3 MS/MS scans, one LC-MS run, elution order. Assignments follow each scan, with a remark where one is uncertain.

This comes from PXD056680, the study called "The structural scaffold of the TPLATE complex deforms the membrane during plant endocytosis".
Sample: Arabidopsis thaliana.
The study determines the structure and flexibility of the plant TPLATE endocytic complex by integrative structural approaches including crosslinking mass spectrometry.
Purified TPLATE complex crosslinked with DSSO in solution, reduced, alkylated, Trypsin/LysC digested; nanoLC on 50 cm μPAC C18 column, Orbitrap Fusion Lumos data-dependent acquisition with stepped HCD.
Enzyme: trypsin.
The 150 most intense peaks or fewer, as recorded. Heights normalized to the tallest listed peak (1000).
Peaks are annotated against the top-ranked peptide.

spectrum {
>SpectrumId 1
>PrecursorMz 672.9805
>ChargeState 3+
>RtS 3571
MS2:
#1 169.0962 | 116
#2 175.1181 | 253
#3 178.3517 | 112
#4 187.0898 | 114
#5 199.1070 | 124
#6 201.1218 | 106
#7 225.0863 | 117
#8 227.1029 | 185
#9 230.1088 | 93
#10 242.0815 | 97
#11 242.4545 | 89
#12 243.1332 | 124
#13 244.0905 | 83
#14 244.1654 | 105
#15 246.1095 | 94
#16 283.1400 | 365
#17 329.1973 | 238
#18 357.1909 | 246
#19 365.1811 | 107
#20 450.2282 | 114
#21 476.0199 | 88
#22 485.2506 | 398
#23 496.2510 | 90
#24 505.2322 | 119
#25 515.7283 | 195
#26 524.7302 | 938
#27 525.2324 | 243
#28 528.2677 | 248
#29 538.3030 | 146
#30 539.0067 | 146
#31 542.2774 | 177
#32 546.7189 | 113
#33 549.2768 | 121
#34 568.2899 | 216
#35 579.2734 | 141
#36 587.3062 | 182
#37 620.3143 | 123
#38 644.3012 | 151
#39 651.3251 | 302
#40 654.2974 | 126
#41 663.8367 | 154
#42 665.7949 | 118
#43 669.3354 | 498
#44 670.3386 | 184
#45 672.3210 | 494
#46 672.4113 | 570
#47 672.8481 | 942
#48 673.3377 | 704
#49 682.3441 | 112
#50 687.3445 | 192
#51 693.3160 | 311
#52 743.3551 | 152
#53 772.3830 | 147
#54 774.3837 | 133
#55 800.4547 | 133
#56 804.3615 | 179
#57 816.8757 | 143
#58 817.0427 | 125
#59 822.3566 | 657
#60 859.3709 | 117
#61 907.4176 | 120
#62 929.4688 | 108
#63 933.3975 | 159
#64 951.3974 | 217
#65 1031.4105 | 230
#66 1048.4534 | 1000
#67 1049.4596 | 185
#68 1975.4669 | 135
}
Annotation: y1 +R = 175.12, y4 +TSS = 450.23, y5 +E = 579.27, y6 +N = 693.32, y7 +E = 822.36, y8 +E = 951.40, y9 +P = 1048.45, y9²⁺ = 524.73, y12²⁺ +PAN = 665.79, b2 +[Carbamidomethyl]-IW = 357.19, b3 +Q = 485.25, b5 +TT = 687.34, y8-H2O = 933.40, y9-H2O²⁺ = 515.73, b4-H2O = 568.29, b5-H2O = 669.34, a2 = 329.20, int(PA) = 169.10, int(TP) = 199.11, int(PE) = 227.10, int(EN) = 244.09, int(PAN) = 283.14, y9²⁺ iso1 = 525.23, b5-H2O iso1 = 670.34, y9 iso1 = 1049.46
Sequence: [Carbamidomethyl]-IWQTTPANPEENETSSR, 0.75; another sequence or form, 0.25

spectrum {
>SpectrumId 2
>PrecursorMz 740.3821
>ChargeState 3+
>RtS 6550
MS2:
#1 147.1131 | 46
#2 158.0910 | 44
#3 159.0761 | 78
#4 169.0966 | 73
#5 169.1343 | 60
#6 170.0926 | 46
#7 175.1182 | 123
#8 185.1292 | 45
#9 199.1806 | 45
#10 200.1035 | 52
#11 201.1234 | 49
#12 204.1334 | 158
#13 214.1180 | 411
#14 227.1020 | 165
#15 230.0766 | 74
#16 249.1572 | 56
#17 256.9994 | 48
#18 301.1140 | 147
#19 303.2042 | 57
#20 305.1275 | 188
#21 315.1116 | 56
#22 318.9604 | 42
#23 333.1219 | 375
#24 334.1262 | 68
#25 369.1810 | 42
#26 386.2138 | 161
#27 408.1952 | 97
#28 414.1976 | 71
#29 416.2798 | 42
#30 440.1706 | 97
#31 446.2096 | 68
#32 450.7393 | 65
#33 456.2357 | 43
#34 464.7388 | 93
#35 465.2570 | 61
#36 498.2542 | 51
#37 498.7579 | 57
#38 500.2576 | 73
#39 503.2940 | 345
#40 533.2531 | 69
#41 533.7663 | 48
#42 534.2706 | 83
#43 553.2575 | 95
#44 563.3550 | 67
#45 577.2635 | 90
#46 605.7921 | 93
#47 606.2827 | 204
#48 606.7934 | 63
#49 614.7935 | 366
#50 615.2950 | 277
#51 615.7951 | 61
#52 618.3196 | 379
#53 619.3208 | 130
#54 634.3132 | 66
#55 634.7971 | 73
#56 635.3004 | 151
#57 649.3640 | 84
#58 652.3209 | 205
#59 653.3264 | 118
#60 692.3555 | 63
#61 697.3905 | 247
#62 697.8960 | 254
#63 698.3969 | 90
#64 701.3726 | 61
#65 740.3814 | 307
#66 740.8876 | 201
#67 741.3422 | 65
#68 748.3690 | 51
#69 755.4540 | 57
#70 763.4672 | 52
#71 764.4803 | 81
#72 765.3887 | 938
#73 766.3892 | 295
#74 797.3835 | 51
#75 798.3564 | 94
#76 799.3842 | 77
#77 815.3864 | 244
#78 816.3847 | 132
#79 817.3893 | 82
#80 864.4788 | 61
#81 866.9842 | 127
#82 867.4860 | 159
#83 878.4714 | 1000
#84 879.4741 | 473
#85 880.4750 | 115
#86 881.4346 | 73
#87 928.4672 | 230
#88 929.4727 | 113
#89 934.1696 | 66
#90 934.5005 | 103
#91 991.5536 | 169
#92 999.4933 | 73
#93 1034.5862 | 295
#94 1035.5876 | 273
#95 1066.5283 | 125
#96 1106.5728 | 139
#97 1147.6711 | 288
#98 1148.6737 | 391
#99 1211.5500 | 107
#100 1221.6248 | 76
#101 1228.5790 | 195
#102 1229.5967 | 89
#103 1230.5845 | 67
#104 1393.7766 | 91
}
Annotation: y1 +R = 175.12, y4 +SLQ = 503.29, y5 +D = 618.32, y6 +F = 765.39, y7 +L = 878.47, y8 +I = 991.55, y9 +D = 1106.57, b3 +[Carbamyl]-QMH = 440.17, b4 +I = 553.26, b5 +V = 652.32, b6 +Y = 815.39, b6²⁺ = 408.20, b7 +L = 928.47, b7²⁺ = 464.74, b8 +A = 999.49, b8²⁺ = 500.26, b10 +ND = 1228.58, b10²⁺ = 614.79, y1-NH3 = 158.09, y6-NH3 = 748.37, b5-H2O = 634.31, b5-NH3 = 635.30, b6-H2O = 797.38, b6-NH3 = 798.36, b10-NH3 = 1211.55, b10-H2O²⁺ = 605.79, b10-NH3²⁺ = 606.28, precursor³⁺ = 740.38, int(LA) = 185.13, int(SL) = 201.12, int(ND) = 230.08, int(AND) = 301.11, int(LAND) = 414.20, b10²⁺ iso1 = 615.30, b10²⁺ iso2 = 615.80, y5 iso1 = 619.32, b5 iso1 = 653.33, y6 iso1 = 766.39, b6 iso1 = 816.38, b6 iso2 = 817.39, y7 iso1 = 879.47, y7 iso2 = 880.48, b7 iso1 = 929.47
Sequence: [Carbamyl]-QMHIVYLANDILFDSLQR, 0.65; another sequence or form, 0.35

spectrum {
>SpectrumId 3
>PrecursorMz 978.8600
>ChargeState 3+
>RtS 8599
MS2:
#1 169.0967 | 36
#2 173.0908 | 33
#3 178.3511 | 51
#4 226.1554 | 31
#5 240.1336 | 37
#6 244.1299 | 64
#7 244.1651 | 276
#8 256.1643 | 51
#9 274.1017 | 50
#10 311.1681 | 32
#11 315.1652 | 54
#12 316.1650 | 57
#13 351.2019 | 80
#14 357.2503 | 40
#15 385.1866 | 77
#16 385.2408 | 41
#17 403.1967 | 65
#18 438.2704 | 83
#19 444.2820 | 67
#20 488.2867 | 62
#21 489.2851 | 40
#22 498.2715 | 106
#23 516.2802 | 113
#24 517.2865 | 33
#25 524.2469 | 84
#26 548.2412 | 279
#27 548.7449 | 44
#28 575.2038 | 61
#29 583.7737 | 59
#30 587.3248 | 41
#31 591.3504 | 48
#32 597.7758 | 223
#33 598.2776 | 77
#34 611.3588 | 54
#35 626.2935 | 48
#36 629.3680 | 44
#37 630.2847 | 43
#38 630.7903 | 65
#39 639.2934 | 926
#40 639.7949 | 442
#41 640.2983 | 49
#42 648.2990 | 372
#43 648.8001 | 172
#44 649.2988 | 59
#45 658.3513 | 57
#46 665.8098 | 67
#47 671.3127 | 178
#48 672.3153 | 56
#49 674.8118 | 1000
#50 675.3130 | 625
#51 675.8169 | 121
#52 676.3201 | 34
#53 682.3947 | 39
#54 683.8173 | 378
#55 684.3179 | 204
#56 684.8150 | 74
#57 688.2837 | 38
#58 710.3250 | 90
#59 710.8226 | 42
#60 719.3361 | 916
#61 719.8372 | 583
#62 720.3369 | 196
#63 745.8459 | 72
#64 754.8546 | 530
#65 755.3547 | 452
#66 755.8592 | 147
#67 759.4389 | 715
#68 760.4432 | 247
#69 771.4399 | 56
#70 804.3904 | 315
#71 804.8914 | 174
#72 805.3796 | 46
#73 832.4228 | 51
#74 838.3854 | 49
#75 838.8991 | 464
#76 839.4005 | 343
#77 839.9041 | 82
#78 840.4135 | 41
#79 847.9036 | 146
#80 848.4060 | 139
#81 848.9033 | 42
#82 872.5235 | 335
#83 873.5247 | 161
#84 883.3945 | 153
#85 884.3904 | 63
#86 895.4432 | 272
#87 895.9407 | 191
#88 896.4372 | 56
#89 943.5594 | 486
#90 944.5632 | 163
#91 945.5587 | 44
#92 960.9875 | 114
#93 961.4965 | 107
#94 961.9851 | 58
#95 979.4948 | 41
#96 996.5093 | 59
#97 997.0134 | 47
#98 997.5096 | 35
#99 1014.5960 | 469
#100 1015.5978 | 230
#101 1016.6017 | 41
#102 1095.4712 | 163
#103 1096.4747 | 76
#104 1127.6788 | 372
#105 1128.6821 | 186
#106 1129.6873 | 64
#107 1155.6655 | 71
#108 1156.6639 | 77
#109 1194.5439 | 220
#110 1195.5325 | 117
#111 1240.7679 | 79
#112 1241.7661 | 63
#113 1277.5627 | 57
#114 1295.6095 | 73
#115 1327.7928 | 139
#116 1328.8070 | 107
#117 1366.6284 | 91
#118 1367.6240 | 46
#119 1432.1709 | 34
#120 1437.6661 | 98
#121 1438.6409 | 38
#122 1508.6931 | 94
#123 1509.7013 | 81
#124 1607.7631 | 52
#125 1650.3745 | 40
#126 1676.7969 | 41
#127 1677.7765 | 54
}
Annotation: y2 +PK = 244.17, y3 +L = 357.25, y4 +S = 444.28, y5 +F = 591.35, y7 +PA = 759.44, y8 +L = 872.52, y9 +A = 943.56, y10 +A = 1014.60, y11 +L = 1127.68, y12 +I = 1240.77, y13 +S = 1327.79, b4 = 524.25, b5 +F = 671.31, b7 +PD = 883.39, b9 +PD = 1095.47, b9²⁺ = 548.24, b10 +V = 1194.54, b10²⁺ = 597.78, b11²⁺ +T = 648.30, b12 +A = 1366.63, b12²⁺ = 683.82, b13 +A = 1437.67, b13²⁺ = 719.34, b14 +A = 1508.69, b14²⁺ = 754.85, b15 +V = 1607.76, b15²⁺ = 804.39, b16²⁺ +S = 847.90, b18²⁺ +IL = 960.99, b19²⁺ +A = 996.51, y2-H2O = 226.16, b11-H2O²⁺ = 639.29, b12-H2O²⁺ = 674.81, b13-H2O²⁺ = 710.33, b14-H2O²⁺ = 745.85, b16-H2O = 1676.80, b16-H2O²⁺ = 838.90, b17-H2O²⁺ = 895.44, int(PA) = 169.10, int(TA) = 173.09, int(TAA) = 244.13, int(LAA) = 256.16, int(TAAA) = 315.17, int(PAF) = 316.17, int(PAFS) = 403.20, int(PAFSL) = 516.28, int(PAFSL) iso1 = 517.29, b9²⁺ iso1 = 548.74, b10²⁺ iso1 = 598.28, b11-H2O²⁺ iso1 = 639.79, b11-H2O²⁺ iso2 = 640.30, b11²⁺ iso1 = 648.80, b11²⁺ iso2 = 649.30, b5 iso1 = 672.32, b12-H2O²⁺ iso1 = 675.31, b12-H2O²⁺ iso2 = 675.82, b12-H2O²⁺ iso3 = 676.32, b12²⁺ iso1 = 684.32, b12²⁺ iso2 = 684.82, b13-H2O²⁺ iso1 = 710.82, b13²⁺ iso1 = 719.84, b13²⁺ iso2 = 720.34, b14²⁺ iso1 = 755.35, b14²⁺ iso2 = 755.86, y7 iso1 = 760.44, b15²⁺ iso1 = 804.89, b16-H2O²⁺ iso1 = 839.40, b16-H2O²⁺ iso2 = 839.90, b16-H2O²⁺ iso3 = 840.41, b16²⁺ iso1 = 848.41, b16²⁺ iso2 = 848.90, y8 iso1 = 873.52, b7 iso1 = 884.39, b17-H2O²⁺ iso1 = 895.94, b17-H2O²⁺ iso2 = 896.44, y9 iso1 = 944.56, y9 iso2 = 945.56, b18²⁺ iso1 = 961.50, b19²⁺ iso1 = 997.01, b19²⁺ iso2 = 997.51, y10 iso1 = 1015.60, y10 iso2 = 1016.60, b9 iso1 = 1096.47, y11 iso1 = 1128.68, y11 iso2 = 1129.69, y12 iso1 = 1241.77, y13 iso1 = 1328.81, b12 iso1 = 1367.62, b14 iso1 = 1509.70
Sequence: TDLH[Carbamidomethyl]FPDPDVTAAAVSILAALPAFSLPK, 0.40; TD[Carbamidomethyl]LHFPDPDVTAAAVSILAALPAFSLPK, 0.25; another sequence or form, 0.35
Localization is not certain.